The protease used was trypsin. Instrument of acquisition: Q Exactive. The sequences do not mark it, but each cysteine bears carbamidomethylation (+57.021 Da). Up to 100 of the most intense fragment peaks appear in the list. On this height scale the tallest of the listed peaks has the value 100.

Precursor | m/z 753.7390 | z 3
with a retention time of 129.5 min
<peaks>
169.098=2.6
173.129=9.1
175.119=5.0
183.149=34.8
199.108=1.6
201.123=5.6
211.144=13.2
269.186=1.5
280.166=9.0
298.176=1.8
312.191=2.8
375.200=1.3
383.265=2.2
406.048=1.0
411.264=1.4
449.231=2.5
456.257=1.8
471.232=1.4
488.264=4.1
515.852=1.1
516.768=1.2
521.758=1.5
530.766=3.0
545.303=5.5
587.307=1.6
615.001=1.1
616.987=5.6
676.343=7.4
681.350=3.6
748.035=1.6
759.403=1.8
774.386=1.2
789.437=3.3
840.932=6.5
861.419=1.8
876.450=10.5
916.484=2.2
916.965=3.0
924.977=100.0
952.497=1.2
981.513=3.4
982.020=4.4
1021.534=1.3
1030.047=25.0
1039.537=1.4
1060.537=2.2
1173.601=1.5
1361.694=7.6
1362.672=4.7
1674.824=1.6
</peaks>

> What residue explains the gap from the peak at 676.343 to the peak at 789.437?
Difference 113.094, in line with leucine or isoleucine (L/I) (residue mass 113.084).

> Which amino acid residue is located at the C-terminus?
R, that is, arginine.

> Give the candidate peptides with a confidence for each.
VTPLPAYRPPQSYLMGLAER
Reliability: 99%

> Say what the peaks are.
169.098 (internal-PA); 173.129 (a2); 175.119 (y1); 183.149 (internal-PL-CO); 199.108 (internal-TP); 201.123 (b2); 211.144 (internal-PL); 280.166 (b3-H2O); 298.176 (b3); 312.191 (internal-TPL); 375.200 (y3); 383.265 (a4); 411.264 (b4); 488.264 (internal-PAYR); 545.303 (y5); 676.343 (y6); 681.350 (y12 2+); 759.403 (y13 2+); 789.437 (y7); 840.932 (y14 2+); 876.450 (y15 2+); 924.977 (y16 2+); 952.497 (y8); 981.513 (y17 2+); 982.020 (y17 2+ isotope); 1021.534 (y18-NH3 2+); 1030.047 (y18 2+); 1039.537 (y9); 1361.694 (y12)

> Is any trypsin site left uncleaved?
No missed sites.

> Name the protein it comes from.
Uncharacterized protein (ECC02_000766, A0A7J6YI75, Trypanosoma cruzi), residues 222 to 241; it is shared, with other genes numbering 3.